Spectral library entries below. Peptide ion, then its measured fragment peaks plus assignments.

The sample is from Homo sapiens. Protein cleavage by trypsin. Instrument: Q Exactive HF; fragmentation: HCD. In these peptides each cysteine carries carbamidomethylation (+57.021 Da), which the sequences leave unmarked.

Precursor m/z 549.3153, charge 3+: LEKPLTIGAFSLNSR
101.0710 (102) | 102.0549 (68) imm(E) | 104.0532 (129) | 110.0715 (210) | 115.0865 (91)
120.0810 (999) imm(F) | 129.0653 (61) | 129.1025 (363) | 130.0860 (143) | 136.0757 (292)
141.1023 (284) | 143.1176 (57) | 147.1130 (180) | 167.0811 (82) | 169.0972 (326)
169.1327 (58) | 173.1287 (114) | 175.1190 (310) y1 | 183.1490 (72) | 185.0917 (70)
185.1634 (67) | 187.1440 (71) | 191.1176 (67) | 197.1280 (88) | 201.1233 (94)
207.1126 (77) | 211.1438 (62) | 215.1393 (182) a2 | 216.7675 (219) | 217.0817 (98)
233.1646 (69) | 242.1495 (60) internal-IGA | 243.1338 (91) b2 | 244.1655 (61) | 258.0901 (107)
263.1386 (369) | 288.2036 (85) | 294.1809 (84) internal-PLT-H2O | 312.1908 (73) internal-PLT | 332.1581 (103)
376.1946 (235) y3 | 390.2091 (87) | 392.1561 (143) | 427.7110 (94) | 436.7524 (102)
474.2800 (82) | 489.2794 (295) y4 | 558.3033 (60) y5-H2O | 575.3304 (380) | 576.3111 (804) y5
619.2784 (144) | 620.2929 (58) | 664.4009 (76) b6-H2O | 677.3720 (67) | 682.4141 (199) b6
688.4194 (115) | 723.3787 (445) y6 | 766.3459 (195) | 775.4420 (104) | 794.4175 (153) y7
851.4359 (435) y8 | 923.5476 (76) | 929.4072 (323) | 1000.4446 (257)
Probability correct: 99%

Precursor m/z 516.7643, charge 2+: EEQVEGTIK
101.0713 (219) imm(Q) | 102.0552 (173) a1 | 110.0716 (313) | 112.0864 (50) | 129.0650 (69)
129.1024 (377) y1-H2O | 130.0863 (148) y1-NH3 | 136.0759 (336) | 145.0612 (80) | 147.1128 (308) y1
166.0610 (118) | 175.1192 (243) | 181.1084 (141) | 183.1130 (83) | 186.1226 (54)
192.0768 (187) | 195.0764 (82) | 199.1804 (153) | 209.1033 (999) | 213.0873 (103)
214.1180 (143) | 216.5594 (143) | 231.0966 (110) a2 | 240.0965 (75) | 240.1340 (95)
241.0816 (225) b2-H2O | 244.1655 (92) | 258.1105 (93) | 258.1395 (83) | 259.0912 (89) b2
260.1967 (93) y2 | 288.2024 (402) | 301.1269 (64) | 303.2738 (48) | 308.1233 (50)
369.1379 (228) b3-H2O | 372.1672 (239) | 373.1659 (57) | 378.7121 (67) y7-H2O(2+) | 386.1433 (62)
406.2296 (88) | 410.2202 (97) | 418.2675 (154) y4 | 427.1694 (60) | 429.1819 (54)
488.2246 (140) | 498.2093 (141) | 499.2758 (60) | 500.2481 (78) | 529.2946 (70) y5-H2O
543.2888 (197) | 544.3073 (71) | 547.3073 (272) y5 | 572.3080 (51) | 646.3781 (168) y6
656.3733 (192) | 675.3232 (66) | 757.4048 (95) y7-NH3 | 774.4224 (117) | 806.3262 (206)
807.3193 (66) | 819.4342 (206) | 820.4260 (69) | 919.4061 (61)
Probability correct: 99%